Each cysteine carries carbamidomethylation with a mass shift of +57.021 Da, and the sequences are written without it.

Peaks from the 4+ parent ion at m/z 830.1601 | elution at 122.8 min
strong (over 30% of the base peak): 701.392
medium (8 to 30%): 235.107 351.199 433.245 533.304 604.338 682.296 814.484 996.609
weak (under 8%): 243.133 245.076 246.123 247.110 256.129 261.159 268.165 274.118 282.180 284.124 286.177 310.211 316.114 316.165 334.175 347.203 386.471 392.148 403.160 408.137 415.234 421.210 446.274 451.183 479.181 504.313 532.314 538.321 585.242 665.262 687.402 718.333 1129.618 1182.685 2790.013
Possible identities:
#1 VVSFVSWELFDEQSDEYKESVLPASVTAR - 90%
Mods: none | Theoretical neutral mass: 3316.6140 Da | Precursor error: -0.8 ppm | Share of listed intensity explained: 74% | Bond coverage: 10 of 28 | Species: Glycine max | Precursor neutral mass: 3316.611 Da
Fragment ions: y3 (347.20), y4 (446.27), y5 (533.30), y6 (604.34), y7 (701.39), y7++ (351.20), y8 (814.48), y11 (1129.62), b3 (286.18), b4 (433.25), b5 (532.31), b3-H2O (268.17), b4-H2O (415.23), int(SF) (235.11), int(EL) (243.13), int(DE) (245.08), int(SW-CO) (246.12), int(PAS) (256.13), int(LF) (261.16), int(SW) (274.12), int(LPA) (282.18), int(VLP) (310.21), int(VSF-H2O) (316.17), int(VSF) (334.18), int(FDE) (392.15), int(SWE) (403.16), int(DEY) (408.14), int(EYK) (421.21)

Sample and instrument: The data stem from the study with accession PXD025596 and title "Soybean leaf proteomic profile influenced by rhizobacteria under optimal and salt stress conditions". Biological source: Glycine max. Soybean seeds were inoculated with the rhizobacteria Rhizobium sp. SL42, Hydrogenophaga sp. SL48, or both, with or without Bradyrhizobium japonicum, and grown under optimal or 150 mM NaCl conditions. Leaf proteomes were compared between inoculated and control plants to study growth promotion and salt stress responses. The sample: material: leaf; setting: growth chamber, vermiculite; time: 28 days after planting. Protein cleavage by trypsin. Acquisition instrument: Q Exactive HF.